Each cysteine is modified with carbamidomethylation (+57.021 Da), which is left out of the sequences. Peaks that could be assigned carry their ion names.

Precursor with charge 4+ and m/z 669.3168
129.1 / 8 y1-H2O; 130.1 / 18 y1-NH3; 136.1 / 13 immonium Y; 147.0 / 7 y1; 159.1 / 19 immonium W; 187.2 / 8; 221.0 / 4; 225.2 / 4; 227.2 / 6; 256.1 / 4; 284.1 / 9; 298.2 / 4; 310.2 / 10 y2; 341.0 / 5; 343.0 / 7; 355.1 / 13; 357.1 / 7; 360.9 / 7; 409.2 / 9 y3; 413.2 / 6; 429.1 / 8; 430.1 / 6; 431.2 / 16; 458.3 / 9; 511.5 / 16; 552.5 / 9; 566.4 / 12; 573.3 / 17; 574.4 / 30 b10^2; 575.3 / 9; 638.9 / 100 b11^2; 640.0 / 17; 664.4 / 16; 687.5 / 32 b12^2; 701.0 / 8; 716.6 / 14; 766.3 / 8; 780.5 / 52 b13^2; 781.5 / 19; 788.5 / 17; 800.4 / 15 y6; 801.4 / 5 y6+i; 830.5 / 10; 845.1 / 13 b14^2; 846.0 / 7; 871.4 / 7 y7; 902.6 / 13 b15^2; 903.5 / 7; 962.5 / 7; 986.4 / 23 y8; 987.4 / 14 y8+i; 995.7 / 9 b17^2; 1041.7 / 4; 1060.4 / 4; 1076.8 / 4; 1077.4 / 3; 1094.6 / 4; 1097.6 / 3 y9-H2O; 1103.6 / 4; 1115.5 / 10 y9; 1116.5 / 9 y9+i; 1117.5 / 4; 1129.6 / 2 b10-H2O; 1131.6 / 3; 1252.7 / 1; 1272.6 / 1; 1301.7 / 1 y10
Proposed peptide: YDRGREGAEIEPWEDADYLVYK - 0.99
Modifications: none
Molecular formula: C120H172N30O40
Theoretical neutral mass: 2673.2347 Da
Precursor mass error: +1.3 ppm
Explained intensity: 55%
Bonds covered: 11 of 21
Species: Mus musculus
Order not shown by the fragments: Y1-I10, Y18-L19

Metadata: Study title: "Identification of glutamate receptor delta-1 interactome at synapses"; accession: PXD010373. The biological source of the sample is Mus musculus. Protease used: trypsin. Instrument: Orbitrap Fusion Lumos; fragmentation: HCD. MS2 resolution: low (0.5 m/z tolerance).